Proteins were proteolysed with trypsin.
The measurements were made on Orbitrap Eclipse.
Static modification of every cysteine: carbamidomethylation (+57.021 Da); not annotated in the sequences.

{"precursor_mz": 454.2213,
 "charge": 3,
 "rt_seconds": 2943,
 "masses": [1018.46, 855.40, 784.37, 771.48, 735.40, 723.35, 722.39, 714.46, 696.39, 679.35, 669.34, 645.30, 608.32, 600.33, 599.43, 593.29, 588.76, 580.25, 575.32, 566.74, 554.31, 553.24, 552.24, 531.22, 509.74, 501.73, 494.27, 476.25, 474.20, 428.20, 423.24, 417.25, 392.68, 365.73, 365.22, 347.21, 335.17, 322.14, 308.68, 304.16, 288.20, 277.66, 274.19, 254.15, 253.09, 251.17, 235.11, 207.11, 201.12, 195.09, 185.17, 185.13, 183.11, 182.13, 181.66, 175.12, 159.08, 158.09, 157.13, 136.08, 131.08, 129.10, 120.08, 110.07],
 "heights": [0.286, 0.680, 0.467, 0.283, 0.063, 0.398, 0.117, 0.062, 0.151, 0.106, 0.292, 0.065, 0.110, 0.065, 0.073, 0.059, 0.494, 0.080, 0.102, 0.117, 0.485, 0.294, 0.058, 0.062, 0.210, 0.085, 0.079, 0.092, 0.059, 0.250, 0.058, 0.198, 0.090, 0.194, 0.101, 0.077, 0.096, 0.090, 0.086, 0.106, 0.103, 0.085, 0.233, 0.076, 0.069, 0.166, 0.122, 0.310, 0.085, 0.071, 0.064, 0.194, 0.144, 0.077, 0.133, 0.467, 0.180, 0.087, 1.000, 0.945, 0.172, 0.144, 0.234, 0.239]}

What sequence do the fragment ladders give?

Converting the precursor at m/z 454.2213 (3+) to neutral mass gives 1359.642 Da.

y fragments, read from the C-terminus, starting with one water and one proton (19.018):
y1 175.12: +156.10 = R
y2 304.16: +129.04 = E
y3 417.25: +113.09 = L/I
y4 554.31: +137.06 = H
y5 669.34: +115.03 = D
y6 784.37: +115.03 = D
y7 855.40: +71.03 = A
y8 1018.46: +163.06 = Y
From the last y ion up to MH+: 342.19 = a gap, perhaps R + W

From these steps alone: (342.19 Da)YADDHLER. Leu and Ile weigh the same, so both are written L.

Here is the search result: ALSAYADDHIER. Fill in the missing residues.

342.19 Da is ALSA, whose residues add up to 342.190.
Its calculated mass is 1359.642 Da, and the precursor gives 1359.642.

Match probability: 0.99
Fragment annotation: [(110.07, "imm. H"), (131.08, "int(SA-28)"), (136.08, "imm. Y"), (157.13, "a_2"), (158.09, "y_1-17"), (159.08, "int(SA)"), (175.12, "y_1"), (183.11, "int(LS-18)"), (185.13, "b_2"), (201.12, "int(LS)"), (207.11, "int(AY-28)"), (235.11, "int(AY)"), (253.09, "int(DH)"), (254.15, "b_3-18"), (277.66, "y_4^2"), (304.16, "y_2"), (322.14, "int(SAY)"), (335.17, "y_5^2"), (392.68, "y_6^2"), (417.25, "y_3"), (428.20, "y_7^2"), (509.74, "y_8^2"), (554.31, "y_4"), (580.25, "y_10-17^2"), (669.34, "y_5"), (784.37, "y_6"), (855.40, "y_7"), (1018.46, "y_8")]
Looks chimeric with: ALDNFATR (2+, m/z 454.24): y_3 347.21, y_4 494.27, y_5 608.32, y_6 723.35